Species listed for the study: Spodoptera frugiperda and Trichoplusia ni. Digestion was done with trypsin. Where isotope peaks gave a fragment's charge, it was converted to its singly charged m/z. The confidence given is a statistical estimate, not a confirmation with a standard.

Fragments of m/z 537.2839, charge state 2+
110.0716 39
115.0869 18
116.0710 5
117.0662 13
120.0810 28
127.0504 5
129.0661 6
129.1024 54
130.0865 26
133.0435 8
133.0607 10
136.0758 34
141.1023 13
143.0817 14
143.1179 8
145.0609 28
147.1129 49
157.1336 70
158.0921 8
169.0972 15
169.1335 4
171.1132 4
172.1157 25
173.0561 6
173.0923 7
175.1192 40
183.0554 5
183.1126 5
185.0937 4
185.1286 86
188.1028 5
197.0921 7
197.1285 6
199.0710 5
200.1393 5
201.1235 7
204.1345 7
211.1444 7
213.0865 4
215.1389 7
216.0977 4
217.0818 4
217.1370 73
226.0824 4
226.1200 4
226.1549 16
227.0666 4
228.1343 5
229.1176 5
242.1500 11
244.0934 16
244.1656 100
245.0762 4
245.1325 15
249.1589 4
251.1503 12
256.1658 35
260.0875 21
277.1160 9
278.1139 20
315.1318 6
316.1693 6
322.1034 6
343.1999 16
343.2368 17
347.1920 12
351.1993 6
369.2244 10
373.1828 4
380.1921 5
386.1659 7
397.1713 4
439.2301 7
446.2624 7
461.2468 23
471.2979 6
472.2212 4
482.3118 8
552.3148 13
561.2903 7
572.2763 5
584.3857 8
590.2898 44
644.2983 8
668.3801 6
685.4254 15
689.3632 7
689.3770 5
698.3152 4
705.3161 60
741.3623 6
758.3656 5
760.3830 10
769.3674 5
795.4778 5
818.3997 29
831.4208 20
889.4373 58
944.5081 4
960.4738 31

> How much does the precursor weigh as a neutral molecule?
1072.553 Da = 2 × (m/z − 1.00728).

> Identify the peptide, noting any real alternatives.
IAALDEANTR
Probability: 0.99
Also possible: -

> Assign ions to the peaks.
y(1) at 175.1192; y(4) at 461.2468; y(5) at 590.2898; y(6) at 705.3161; y(7) at 818.3997; y(8) at 889.4373; y(9) at 960.4738; b(2) at 185.1286; b(3) at 256.1658; y(1)-NH3 at 158.0921; y(3)-NH3 at 373.1828; y(5)-H2O at 572.2763; a(2) at 157.1336; internal-EAN at 315.1318

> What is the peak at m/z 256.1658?
m/z 256.1658 is due to b(3), that is, the first 3 residues (IAA), charge 1+.

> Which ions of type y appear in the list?
y1, y4, y5, y6, y7, y8 and y9.

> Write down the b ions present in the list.
b2 and b3.